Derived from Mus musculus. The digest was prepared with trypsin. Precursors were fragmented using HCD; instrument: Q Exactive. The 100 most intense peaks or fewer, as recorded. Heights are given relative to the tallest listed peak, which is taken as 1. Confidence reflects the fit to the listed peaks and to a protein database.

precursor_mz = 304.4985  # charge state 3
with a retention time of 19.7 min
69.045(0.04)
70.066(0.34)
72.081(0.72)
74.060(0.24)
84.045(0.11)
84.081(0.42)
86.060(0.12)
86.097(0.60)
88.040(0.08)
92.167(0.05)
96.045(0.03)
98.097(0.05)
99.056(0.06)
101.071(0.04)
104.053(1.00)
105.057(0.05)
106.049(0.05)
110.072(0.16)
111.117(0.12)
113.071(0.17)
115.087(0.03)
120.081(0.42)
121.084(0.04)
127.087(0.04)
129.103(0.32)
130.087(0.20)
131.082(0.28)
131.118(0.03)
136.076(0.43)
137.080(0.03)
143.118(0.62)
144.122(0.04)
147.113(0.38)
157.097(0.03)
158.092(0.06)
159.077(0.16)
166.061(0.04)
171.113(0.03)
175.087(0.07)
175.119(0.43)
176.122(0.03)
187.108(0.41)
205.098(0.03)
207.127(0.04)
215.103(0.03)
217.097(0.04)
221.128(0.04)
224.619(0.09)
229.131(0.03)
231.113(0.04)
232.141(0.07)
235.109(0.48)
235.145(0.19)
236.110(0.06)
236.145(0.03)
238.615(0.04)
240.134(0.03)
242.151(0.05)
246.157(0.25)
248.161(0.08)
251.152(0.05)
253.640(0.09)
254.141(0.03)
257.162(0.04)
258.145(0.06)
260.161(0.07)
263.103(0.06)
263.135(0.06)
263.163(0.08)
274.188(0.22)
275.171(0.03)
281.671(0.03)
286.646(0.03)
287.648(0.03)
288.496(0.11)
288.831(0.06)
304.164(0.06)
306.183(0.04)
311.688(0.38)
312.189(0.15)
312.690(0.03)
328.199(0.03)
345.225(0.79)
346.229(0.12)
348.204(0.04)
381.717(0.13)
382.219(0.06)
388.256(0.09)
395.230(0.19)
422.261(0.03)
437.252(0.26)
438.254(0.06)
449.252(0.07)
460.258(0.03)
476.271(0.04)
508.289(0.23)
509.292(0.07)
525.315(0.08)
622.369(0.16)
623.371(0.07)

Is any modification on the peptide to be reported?
No reportable modification.

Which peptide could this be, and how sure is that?
MGTPHLQK
Reliability: 0.99

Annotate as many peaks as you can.
| m/z | ion |
|---|---|
| 147.113 | y1 |
| 74.060 | y1^2+ |
| 275.171 | y2 |
| 388.256 | y3 |
| 525.315 | y4 |
| 263.163 | y4^2+ |
| 622.369 | y5 |
| 311.688 | y5^2+ |
| 129.103 | y1-H2O |
| 130.087 | y1-NH3 |
| 257.162 | y2-H2O |
| 258.145 | y2-NH3 |
| 508.289 | y4-NH3 |
| 381.717 | y7-H2O^2+ |
| 348.204 | internal PHL |
| 449.252 | internal TPHL |
| 70.066 | immonium P |
| 84.045 | immonium Q-NH3 |
| 84.081 | immonium K-NH3 |
| 86.097 | immonium L/I |
| 101.071 | immonium Q |
| 104.053 | immonium M |
| 110.072 | immonium H |
| 105.057 | immonium M M+1 |
| 312.189 | y5^2+ M+1 |
| 312.690 | y5^2+ M+2 |
| 382.219 | y7-H2O^2+ M+1 |
| 509.292 | y4-NH3 M+1 |
| 623.371 | y5 M+1 |

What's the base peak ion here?
That's immonium M at m/z 104.053, in other words the immonium ion of methionine.